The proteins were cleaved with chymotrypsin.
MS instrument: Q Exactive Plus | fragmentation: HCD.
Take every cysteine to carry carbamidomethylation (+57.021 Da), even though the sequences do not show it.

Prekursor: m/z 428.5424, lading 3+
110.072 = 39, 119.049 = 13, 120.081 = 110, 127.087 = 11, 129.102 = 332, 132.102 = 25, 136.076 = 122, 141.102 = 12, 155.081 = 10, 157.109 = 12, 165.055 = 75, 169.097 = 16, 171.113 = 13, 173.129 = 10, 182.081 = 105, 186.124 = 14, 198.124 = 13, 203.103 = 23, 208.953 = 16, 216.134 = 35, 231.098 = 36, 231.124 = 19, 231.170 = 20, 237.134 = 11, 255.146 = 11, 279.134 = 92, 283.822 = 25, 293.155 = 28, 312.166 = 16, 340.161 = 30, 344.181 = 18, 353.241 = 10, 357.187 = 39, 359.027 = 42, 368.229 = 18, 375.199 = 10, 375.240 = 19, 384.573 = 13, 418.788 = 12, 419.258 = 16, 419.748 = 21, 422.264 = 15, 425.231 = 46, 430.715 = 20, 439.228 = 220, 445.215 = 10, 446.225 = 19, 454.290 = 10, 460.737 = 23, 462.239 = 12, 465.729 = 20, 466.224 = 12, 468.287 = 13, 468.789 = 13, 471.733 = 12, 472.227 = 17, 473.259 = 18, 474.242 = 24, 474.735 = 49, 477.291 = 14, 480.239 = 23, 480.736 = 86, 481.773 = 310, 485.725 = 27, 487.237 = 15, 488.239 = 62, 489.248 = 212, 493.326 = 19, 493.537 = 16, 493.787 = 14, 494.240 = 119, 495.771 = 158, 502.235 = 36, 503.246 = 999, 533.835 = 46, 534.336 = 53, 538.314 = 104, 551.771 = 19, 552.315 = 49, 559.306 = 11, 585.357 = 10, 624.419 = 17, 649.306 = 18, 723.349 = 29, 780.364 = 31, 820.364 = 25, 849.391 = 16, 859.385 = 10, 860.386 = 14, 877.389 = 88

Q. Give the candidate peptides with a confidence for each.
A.
1. KGGNFGGRSSGPY (99%)

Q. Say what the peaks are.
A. 120.08 -> imm F, 136.08 -> imm Y, 169.10 -> b2-NH3, 182.08 -> y1, 186.12 -> b2, 279.13 -> y2, 340.16 -> b4-NH3, 357.19 -> b4, 465.73 -> b10-H2O 2+, 466.22 -> b10-NH3 2+, 474.74 -> b10 2+, 494.24 -> b11-H2O 2+, 503.25 -> b11 2+, 551.77 -> b12 2+, 723.35 -> y7, 780.36 -> y8